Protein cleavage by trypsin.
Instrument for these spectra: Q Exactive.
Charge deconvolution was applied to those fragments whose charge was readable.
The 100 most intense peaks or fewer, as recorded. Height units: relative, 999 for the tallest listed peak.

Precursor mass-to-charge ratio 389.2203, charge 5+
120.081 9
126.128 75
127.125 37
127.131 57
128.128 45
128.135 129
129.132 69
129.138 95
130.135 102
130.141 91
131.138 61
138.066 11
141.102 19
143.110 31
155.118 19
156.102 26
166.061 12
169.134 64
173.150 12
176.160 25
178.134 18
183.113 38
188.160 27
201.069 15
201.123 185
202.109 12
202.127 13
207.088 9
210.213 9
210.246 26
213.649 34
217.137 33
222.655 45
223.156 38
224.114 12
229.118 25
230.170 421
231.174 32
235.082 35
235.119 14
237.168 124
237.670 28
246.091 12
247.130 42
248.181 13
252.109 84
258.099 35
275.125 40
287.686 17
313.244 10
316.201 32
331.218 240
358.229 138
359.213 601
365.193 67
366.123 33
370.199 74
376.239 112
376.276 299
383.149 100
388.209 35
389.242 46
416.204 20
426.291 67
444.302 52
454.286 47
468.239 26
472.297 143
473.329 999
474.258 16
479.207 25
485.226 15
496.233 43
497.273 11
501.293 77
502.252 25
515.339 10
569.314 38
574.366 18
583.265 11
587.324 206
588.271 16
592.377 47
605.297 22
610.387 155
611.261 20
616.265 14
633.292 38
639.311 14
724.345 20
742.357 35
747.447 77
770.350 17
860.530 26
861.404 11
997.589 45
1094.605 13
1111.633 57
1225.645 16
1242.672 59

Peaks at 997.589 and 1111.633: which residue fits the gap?
Between the peaks lies a gap of 114.044, matching asparagine (N), for which the residue mass is 114.043.

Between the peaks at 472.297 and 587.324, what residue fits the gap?
Here the gap is 115.027, a match for aspartate (D) with its residue mass of 115.027.

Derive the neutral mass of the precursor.
By the relation M = (m/z − 1.00728) × 5, M is 1941.065 Da.

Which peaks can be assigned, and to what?
473.329 [y2], 359.213 [b1], 230.170 [whole tag], 376.276 [y1], 331.218 [a1], 587.324 [b3], 201.123 [ID-CO internal], 610.387 [y3], 472.297 [b2], 128.135 [reporter ion], 237.168 [y2++], 130.135 [reporter ion], 383.149 [MNH internal], 129.138 [reporter ion], 130.141 [reporter ion], 252.109 [NH internal], 747.447 [y4], 126.128 [reporter ion], 129.132 [reporter ion], 365.193 [NHL internal], 131.138 [reporter ion], 1242.672 [y8], 127.131 [reporter ion], 1111.633 [y7], 444.302 [a2], 592.377 [y3-H2O], 454.286 [b2-H2O], 997.589 [y6], 128.128 [reporter ion], 496.233 [IMNH internal], 247.130 [HH-CO internal], 275.125 [HH internal], 569.314 [b3-H2O], 127.125 [reporter ion], 388.209 [HLH internal], 231.174 [whole tag iso1], 237.670 [y2++ iso1], 860.530 [y5], 229.118 [ID internal], 502.252 [NHLH internal], 1225.645 [y8-NH3], 235.119 [HP internal], 202.127 [ID-CO internal iso1], 1094.605 [y7-NH3], 224.114 [NH-CO internal], 246.091 [MN internal]

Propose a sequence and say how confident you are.
[TMT6plex]-EIDIMNHLHHPK[TMT6plex]
ID confidence: 99%